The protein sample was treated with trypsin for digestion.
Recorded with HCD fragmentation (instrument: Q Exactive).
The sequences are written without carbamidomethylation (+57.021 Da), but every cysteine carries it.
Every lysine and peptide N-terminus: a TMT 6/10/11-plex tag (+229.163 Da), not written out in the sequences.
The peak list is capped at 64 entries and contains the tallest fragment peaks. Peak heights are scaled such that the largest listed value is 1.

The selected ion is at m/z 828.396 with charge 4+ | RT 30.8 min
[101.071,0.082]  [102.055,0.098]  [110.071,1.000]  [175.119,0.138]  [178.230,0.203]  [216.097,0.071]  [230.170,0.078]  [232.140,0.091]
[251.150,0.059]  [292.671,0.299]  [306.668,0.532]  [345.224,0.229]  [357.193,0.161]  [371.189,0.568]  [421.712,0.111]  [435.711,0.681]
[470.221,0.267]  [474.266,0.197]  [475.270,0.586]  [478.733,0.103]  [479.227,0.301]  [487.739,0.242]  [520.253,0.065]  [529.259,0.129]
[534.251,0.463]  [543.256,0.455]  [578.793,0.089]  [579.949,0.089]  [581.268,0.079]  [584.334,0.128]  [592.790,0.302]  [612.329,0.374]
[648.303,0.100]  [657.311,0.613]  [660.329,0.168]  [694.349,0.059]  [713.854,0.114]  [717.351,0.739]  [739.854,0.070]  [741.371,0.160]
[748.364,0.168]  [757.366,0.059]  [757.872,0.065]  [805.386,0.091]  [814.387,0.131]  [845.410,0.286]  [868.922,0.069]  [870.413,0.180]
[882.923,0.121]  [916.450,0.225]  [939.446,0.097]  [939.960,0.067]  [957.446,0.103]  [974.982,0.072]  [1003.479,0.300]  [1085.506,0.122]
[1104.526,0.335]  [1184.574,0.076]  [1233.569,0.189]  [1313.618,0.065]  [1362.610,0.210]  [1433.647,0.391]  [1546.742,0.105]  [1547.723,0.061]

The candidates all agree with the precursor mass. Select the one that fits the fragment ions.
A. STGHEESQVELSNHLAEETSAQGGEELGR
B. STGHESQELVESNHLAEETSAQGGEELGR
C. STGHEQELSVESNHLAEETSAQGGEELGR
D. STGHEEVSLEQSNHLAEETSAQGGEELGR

A
The b and y ions that match come to 34 for A, 28 for B, 25 for C and 27 for D.

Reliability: 0.99
Fragment matches: 175.119 is y1, 232.140 is y2, 345.224 is y3, 474.266 is y4, 660.329 is y6, 717.351 is y7, 845.410 is y8, 916.450 is y9, 1003.479 is y10, 1104.526 is y11, 1233.569 is y12, 1362.610 is y13, 1433.647 is y14, 1546.742 is y15, 475.270 is b3, 612.329 is b4, 306.668 is b4 2+, 741.371 is b5, 371.189 is b5 2+, 870.413 is b6, 435.711 is b6 2+, 957.446 is b7, 479.227 is b7 2+, 1085.506 is b8, 543.256 is b8 2+, 1184.574 is b9, 592.790 is b9 2+, 1313.618 is b10, 657.311 is b10 2+, 713.854 is b11 2+, 757.366 is b12 2+, 814.387 is b13 2+, 882.923 is b14 2+, 974.982 is b16 2+, 470.221 is b7-H2O 2+, 534.251 is b8-H2O 2+, 648.303 is b10-H2O 2+, 748.364 is b12-H2O 2+, 805.386 is b13-H2O 2+, 584.334 is a4, 216.097 is int. SQ, 251.150 is int. HL, 101.071 is imm(Q), 102.055 is imm(E), 110.071 is imm(H), 230.170 is tag ion, 757.872 is b12 2+ isotope